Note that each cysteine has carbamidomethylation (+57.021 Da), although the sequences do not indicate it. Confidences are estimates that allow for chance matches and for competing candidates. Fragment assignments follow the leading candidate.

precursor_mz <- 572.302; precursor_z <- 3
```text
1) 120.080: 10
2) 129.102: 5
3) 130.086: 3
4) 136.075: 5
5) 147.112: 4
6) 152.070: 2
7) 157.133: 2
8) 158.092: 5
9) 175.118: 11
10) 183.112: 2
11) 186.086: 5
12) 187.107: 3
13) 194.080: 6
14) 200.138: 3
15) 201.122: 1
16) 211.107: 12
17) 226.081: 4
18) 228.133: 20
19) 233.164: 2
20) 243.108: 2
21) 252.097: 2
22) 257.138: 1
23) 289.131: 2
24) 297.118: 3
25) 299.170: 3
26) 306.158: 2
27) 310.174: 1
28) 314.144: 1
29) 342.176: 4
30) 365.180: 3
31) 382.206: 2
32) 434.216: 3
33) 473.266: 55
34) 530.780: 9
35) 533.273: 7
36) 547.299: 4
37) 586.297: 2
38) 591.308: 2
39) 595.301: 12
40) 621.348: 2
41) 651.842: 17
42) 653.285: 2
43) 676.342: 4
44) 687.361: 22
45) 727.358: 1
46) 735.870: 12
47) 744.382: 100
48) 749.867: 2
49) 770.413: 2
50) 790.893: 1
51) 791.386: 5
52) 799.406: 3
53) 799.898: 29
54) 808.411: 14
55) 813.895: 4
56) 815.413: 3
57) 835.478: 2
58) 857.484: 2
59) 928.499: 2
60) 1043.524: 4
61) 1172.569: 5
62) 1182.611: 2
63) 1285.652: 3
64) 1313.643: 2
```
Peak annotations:
mz,ion
175.118,y1
306.158,y2
434.216,y3
547.299,y4
676.342,y5
473.266,y7++
530.780,y8++
595.301,y9++
651.842,y10++
687.361,y11++
744.382,y12++
808.411,y13++
228.133,b2
342.176,b3
158.092,y1-NH3
289.131,y2-NH3
815.413,y6-NH3
928.499,y7-NH3
1043.524,y8-NH3
1172.569,y9-NH3
586.297,y9-H2O++
1285.652,y10-NH3
735.870,y12-NH3++
799.406,y13-H2O++
799.898,y13-NH3++
211.107,b2-NH3
200.138,a2
186.086,int NA
243.108,int QN
299.170,int NAL
314.144,int QNA
Proposed peptides:
#1 VQNALEDLREIQMR: very high
Modifications: none
Chemical formula: C71H123N23O24S
Calculated monoisotopic mass: 1713.8832 Da
Explained intensity: 80%
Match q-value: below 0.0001
Stretches of unproven order: L8-R9

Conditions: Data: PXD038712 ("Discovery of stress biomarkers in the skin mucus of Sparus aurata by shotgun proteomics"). Sample species: Sparus aurata. The sample: material: skin mucus; treatment: hypoxia. The digest was prepared with trypsin. Which instrument? Q Exactive.